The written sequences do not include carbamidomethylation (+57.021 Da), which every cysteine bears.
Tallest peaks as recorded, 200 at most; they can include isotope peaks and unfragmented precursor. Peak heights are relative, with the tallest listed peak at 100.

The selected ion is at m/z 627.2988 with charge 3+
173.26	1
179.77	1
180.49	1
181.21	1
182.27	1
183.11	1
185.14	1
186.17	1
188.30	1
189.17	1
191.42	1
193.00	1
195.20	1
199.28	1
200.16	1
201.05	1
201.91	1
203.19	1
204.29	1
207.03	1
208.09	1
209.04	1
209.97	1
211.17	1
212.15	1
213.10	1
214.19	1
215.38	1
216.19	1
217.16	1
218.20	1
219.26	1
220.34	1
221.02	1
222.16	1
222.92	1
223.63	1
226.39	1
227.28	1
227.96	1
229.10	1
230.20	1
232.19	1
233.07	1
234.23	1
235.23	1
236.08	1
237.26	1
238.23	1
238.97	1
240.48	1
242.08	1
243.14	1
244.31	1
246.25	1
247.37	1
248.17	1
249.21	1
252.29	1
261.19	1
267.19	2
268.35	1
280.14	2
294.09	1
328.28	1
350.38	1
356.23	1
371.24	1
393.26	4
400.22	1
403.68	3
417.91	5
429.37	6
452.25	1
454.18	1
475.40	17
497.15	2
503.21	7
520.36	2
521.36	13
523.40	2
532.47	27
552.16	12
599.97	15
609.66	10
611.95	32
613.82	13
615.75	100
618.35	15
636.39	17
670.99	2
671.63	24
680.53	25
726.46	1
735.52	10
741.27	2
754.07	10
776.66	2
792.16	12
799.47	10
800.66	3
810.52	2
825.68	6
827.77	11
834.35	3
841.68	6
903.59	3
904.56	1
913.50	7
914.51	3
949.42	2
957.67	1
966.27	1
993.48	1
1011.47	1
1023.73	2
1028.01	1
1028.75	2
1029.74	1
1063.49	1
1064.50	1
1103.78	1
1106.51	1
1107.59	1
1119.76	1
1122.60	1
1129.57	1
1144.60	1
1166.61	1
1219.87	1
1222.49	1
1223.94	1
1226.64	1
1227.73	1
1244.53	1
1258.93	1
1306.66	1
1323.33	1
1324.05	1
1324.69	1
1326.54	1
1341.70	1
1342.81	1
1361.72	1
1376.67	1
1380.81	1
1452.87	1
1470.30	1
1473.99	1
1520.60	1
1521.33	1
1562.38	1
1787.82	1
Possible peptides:
* EPFFHGHDNYDQLVR[Label:13C(6)], near certain
Molecular formula: C79[13C]6H116N24O25
Calculated monoisotopic mass: 1878.8745 Da
Bond coverage: 8 of 14
Protein: Casein kinase II subunit alpha (CSNK2A1, P68400)
Location: 230-244
Organism: Homo sapiens
Measured neutral mass: 1878.875 Da
Order taken from the database: E1-P2, F4-H5, G6-D8, L13-R15
Assignments:
393.26  y3
521.36  y4
636.39  y5
799.47  y6
913.50  y7
611.95  y10^2
754.07  y12^2
827.77  y13^2
552.16  y13^3
618.35  y5-H2O
834.35  b7-H2O
417.91  b7-H2O^2
475.40  b8-H2O^2
532.47  b9-H2O^2
613.82  b10-H2O^2
735.52  b12-H2O^2
680.53  y11^2 or b11^2
792.16  b13-H2O^2 or b13-NH3^2
800.66  y6 isotope
914.51  y7 isotope

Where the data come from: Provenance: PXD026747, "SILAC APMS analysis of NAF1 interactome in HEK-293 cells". Sample from Homo sapiens. Proteolysis: trypsin. MS used: LTQ Orbitrap Elite. Fragment masses are of low resolution, good to about 0.5 m/z.